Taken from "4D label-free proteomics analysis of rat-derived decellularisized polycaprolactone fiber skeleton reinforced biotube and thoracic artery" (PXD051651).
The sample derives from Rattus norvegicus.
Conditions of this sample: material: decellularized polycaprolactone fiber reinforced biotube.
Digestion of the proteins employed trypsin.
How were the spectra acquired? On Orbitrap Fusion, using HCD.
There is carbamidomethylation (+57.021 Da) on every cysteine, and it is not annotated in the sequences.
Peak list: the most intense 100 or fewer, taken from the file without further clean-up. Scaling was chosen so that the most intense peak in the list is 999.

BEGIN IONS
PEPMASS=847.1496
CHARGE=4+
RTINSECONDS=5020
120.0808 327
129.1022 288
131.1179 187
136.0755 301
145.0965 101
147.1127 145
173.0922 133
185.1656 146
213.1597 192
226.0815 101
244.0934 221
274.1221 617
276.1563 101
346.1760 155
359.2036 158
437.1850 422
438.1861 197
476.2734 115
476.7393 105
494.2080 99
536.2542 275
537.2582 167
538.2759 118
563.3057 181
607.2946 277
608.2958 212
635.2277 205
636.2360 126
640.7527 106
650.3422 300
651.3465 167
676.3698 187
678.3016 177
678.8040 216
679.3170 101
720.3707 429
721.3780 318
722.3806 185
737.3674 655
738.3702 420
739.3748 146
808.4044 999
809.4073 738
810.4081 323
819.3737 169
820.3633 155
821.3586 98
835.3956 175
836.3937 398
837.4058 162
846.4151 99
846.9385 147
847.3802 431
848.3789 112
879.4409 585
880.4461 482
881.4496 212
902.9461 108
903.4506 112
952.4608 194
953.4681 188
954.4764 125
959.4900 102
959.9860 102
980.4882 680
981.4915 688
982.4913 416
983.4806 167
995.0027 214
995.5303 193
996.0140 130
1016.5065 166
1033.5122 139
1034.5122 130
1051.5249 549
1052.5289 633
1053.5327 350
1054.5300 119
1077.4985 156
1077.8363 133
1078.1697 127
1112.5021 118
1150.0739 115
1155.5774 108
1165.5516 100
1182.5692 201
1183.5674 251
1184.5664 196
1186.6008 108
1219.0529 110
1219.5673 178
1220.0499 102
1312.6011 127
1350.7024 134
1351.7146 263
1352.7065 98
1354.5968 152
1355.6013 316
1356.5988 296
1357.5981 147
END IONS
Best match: GVGADGHEAEGCGTVALLLEHSFEIGDGANFQK, 90%
Modifications: only the fixed ones | Explained intensity: 10% | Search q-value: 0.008 | Species: Rattus norvegicus
Peak annotations:
  836.3937 y8
  120.0808 F immonium
  129.1022 a2
  995.0027 y18 2+
  819.3737 y8-NH3
  147.1127 y1
  1312.6011 y12
  903.4506 y16 2+ isotope
  1219.0529 b24 2+
  902.9461 y16 2+
  640.7527 b14-H2O 2+
  959.4900 y17 2+
  959.9860 y17 2+ isotope